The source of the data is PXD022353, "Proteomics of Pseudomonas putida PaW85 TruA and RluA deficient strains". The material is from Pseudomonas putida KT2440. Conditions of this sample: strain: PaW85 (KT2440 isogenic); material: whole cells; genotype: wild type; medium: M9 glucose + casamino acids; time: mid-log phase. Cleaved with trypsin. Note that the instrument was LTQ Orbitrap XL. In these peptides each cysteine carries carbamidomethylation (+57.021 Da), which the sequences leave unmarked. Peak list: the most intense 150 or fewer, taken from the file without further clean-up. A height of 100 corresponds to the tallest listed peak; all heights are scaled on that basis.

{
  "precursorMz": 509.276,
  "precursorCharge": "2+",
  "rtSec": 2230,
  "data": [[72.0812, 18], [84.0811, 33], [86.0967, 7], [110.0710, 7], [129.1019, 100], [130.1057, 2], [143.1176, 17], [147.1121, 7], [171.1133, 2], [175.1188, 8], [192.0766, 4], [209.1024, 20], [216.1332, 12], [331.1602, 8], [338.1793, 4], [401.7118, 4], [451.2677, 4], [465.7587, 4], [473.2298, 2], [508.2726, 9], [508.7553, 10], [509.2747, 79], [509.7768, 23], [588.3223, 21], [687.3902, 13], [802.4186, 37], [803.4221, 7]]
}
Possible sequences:
- SKDVHLYR, almost certain
Mods: none | Elemental formula: C45H72N14O13 | Calculated monoisotopic mass: 1016.5403 Da | Matched intensity: 63% | Backbone bonds with an ion: 7 of 7 | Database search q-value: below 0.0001 | Taxon: Pseudomonas putida
Marked peaks: y1 175.1188; y2 338.1793; y3 451.2677; y4 588.3223; y5 687.3902; y6 802.4186; y6++ 401.7118; y7++ 465.7587; b2 216.1332; b3 331.1602; precursor++ 509.2747; V immonium 72.0812; K-NH3 immonium 84.0811; L/I immonium 86.0967; H immonium 110.0710; precursor++ 13C 509.7768; y6 13C 803.4221